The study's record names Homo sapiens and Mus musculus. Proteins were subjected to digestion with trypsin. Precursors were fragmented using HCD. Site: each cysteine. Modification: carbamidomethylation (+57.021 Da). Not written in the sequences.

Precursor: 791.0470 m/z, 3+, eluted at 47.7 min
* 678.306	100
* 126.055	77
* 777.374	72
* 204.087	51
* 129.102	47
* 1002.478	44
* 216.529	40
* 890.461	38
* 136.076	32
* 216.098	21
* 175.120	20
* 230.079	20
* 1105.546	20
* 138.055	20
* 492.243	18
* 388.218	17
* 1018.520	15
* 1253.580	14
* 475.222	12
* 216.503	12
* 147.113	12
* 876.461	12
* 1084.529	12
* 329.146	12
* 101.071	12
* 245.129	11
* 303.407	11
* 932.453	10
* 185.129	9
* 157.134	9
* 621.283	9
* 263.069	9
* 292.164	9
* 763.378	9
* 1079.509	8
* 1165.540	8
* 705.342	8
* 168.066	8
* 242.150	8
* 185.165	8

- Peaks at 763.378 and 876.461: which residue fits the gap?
  The gap comes to 113.083. The residue that fits is leucine or isoleucine (L/I), residue mass 113.084.

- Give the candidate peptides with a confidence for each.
  - YKGTAGNALM[+15.9949]DGASQLVGEN[+203.0794]R: highly likely, 90%

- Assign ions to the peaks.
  [(101.071, "immonium Q"), (136.076, "immonium Y"), (157.134, "AL-CO internal"), (175.120, "y1"), (185.129, "AL internal"), (216.098, "SQ internal"), (242.150, "QL internal"), (263.069, "M[+15.9949]D internal"), (292.164, "b2"), (475.222, "y2-NH3"), (492.243, "y2"), (621.283, "y3"), (678.306, "y4"), (763.378, "b8"), (777.374, "y5"), (876.461, "b9"), (890.461, "y6"), (1018.520, "y7"), (1105.546, "y8")]

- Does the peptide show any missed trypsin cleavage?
  1, located after K2.

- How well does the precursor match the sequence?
  m/z calculated: 791.0447. Resulting error: +3.0 ppm.

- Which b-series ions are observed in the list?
  b2, b8 and b9.